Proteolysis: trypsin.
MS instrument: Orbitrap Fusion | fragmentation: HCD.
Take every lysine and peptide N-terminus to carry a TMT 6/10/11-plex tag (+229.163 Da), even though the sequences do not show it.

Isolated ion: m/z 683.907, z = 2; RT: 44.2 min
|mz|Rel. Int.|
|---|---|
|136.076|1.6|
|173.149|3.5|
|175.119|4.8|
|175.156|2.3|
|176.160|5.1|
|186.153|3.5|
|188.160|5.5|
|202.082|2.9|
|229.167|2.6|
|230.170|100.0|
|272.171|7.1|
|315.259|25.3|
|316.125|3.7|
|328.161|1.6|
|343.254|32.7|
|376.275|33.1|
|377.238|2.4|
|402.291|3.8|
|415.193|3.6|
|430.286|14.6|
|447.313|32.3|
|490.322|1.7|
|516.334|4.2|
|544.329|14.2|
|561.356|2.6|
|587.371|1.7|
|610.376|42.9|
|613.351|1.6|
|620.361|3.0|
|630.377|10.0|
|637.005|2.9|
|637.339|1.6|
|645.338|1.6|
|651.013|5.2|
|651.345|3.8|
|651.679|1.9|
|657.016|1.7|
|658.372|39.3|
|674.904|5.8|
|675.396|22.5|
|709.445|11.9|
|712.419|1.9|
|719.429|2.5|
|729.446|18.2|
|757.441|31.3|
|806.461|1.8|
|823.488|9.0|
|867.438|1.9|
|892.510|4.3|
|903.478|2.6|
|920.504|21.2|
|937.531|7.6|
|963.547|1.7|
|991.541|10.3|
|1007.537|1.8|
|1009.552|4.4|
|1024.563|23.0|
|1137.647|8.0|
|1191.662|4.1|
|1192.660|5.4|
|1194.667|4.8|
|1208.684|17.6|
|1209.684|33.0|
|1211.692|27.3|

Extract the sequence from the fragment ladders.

The precursor ion (m/z 683.907, charge 2+) has a neutral mass of 1365.799 Da.

Take water plus a proton (19.018) as the start and read the y series from the C-terminus:
y1 376.275: +357.257 = K(+229.16)
y2 447.313: +71.038 = A
y3 610.376: +163.063 = Y
y4 709.445: +99.069 = V
y5 823.488: +114.043 = N
y6 937.531: +114.043 = N
y7 1024.563: +87.032 = S
Taking the last y ion from MH+ leaves 342.24 = L/I with the terminal +229.16

b series from the N-terminal end, starting value H+ (1.007):
b1 343.254: +342.247 = L/I with the terminal +229.16
b2 430.286: +87.032 = S
b3 544.329: +114.043 = N
b4 658.372: +114.043 = N
b5 757.441: +99.069 = V
b6 920.504: +163.063 = Y
b7 991.541: +71.037 = A
From: last b ion; to: whole peptide (MH+ - H2O); difference: 357.26 = K(+229.16)

matched_peptide = LSNNVYAK; calculated_mass = 1365.802 Da. Caveat: nothing in these steps tells L from I.

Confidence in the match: firm
Assigned peaks: 376.275 -> y1, 447.313 -> y2, 610.376 -> y3, 709.445 -> y4, 823.488 -> y5, 937.531 -> y6, 1024.563 -> y7, 343.254 -> b1, 430.286 -> b2, 544.329 -> b3, 658.372 -> b4, 757.441 -> b5, 920.504 -> b6, 991.541 -> b7, 806.461 -> y5-17, 1007.537 -> y7-17, 903.478 -> b6-17, 315.259 -> a1, 402.291 -> a2, 516.334 -> a3, 630.377 -> a4, 729.446 -> a5, 892.510 -> a6, 963.547 -> a7, 674.904 -> p-18^2+, 675.396 -> p-17^2+, 202.082 -> internal SN, 316.125 -> internal SNN, 328.161 -> internal NNV, 415.193 -> internal SNNV, 136.076 -> immonium Y, 230.170 -> tag ion